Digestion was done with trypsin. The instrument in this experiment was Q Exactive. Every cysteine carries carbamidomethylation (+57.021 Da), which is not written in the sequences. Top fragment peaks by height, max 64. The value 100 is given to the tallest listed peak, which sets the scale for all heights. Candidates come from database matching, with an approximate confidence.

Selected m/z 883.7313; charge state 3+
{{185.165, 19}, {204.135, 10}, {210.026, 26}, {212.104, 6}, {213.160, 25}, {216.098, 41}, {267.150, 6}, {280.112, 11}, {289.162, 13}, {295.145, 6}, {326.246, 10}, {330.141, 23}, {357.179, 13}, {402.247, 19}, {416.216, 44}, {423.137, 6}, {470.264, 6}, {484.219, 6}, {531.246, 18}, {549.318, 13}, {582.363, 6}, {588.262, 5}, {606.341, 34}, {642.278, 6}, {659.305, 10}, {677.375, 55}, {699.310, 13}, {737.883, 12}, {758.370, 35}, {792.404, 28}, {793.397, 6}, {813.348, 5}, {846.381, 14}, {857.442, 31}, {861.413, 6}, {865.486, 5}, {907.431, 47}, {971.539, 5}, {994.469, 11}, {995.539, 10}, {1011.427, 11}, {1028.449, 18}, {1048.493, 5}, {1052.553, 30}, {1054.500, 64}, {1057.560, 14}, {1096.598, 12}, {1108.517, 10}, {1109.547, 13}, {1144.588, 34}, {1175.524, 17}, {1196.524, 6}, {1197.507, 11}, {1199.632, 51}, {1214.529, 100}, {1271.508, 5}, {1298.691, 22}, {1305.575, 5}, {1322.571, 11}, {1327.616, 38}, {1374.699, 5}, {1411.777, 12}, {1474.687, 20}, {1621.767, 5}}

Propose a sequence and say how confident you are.
#1 SQNPNSANSQFFICFDDAGFLNR: 99%

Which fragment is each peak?
212.10 → internal NP
216.10 → b2
267.15 → internal FF-CO
289.16 → y2
295.15 → internal FF
330.14 → b3
402.25 → y3
423.14 → internal CFD
484.22 → internal PNSAN
549.32 → y4
606.34 → y5
677.38 → y6
699.31 → b7
792.40 → y7
813.35 → b8
907.43 → y8
1011.43 → b10-NH3
1028.45 → b10
1054.50 → y9
1175.52 → b11
1196.52 → y10-H2O
1197.51 → y10-NH3
1214.53 → y10
1322.57 → b12
1327.62 → y11
1474.69 → y12
1621.77 → y13